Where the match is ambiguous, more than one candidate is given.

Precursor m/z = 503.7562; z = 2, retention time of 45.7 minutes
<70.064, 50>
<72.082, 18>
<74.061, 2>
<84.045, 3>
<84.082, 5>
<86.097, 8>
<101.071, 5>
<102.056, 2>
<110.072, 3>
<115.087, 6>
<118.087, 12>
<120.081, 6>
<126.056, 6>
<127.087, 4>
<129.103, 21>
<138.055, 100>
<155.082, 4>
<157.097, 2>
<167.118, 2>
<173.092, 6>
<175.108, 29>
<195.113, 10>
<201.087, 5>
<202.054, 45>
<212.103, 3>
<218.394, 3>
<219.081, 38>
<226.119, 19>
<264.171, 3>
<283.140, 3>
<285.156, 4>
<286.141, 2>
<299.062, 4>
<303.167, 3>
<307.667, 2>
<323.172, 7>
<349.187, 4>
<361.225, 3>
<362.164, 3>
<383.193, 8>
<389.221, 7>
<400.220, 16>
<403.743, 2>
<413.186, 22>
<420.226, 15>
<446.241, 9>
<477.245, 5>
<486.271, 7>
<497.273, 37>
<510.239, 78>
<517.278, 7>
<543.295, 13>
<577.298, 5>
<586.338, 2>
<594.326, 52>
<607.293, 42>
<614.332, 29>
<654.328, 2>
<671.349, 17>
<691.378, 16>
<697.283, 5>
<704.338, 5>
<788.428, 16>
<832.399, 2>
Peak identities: 118.09 [y1] | 175.11 [y2] | 303.17 [y3] | 400.22 [y4] | 497.27 [y5] | 594.33 [y6] | 691.38 [y7] | 788.43 [y8] | 219.08 [b2] | 413.19 [b4] | 510.24 [b5] | 607.29 [b6] | 704.34 [b7] | 832.40 [b8] | 157.10 [y2-18] | 285.16 [y3-18] | 286.14 [y3-17] | 383.19 [y4-17] | 577.30 [y6-17] | 155.08 [b2-64] | 349.19 [b4-64] | 446.24 [b5-64] | 543.30 [b6-64] | 167.12 [int PP-28] | 195.11 [int PP] | 226.12 [int PQ] | 283.14 [int PQG] | 323.17 [int PPQ] | 389.22 [int PPPP] | 420.23 [int PPPQ] | 477.25 [int PPPQG] | 486.27 [int PPPPP] | 517.28 [int PPPPQ] | 614.33 [int PPPPPQ] | 70.06 [imm(P)] | 72.08 [imm(V)] | 84.05 [imm(Q-17)] | 101.07 [imm(Q)]
Call: AM(ox)PPPPPQGV
Confidence: 99%
Runners-up: none found
Elemental formula: C45H71N11O13S; Calculated monoisotopic mass: 1005.4954 Da; Mass error: +2.5 ppm; Intensity explained: 69%; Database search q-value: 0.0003; Taxon: Homo sapiens

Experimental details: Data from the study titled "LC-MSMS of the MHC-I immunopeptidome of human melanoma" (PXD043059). The sample was taken from Homo sapiens. Conditions of this sample: extract: MHC class I immunoprecipitated peptides. There was no protease digestion in this experiment. The spectra were recorded on orbitrap.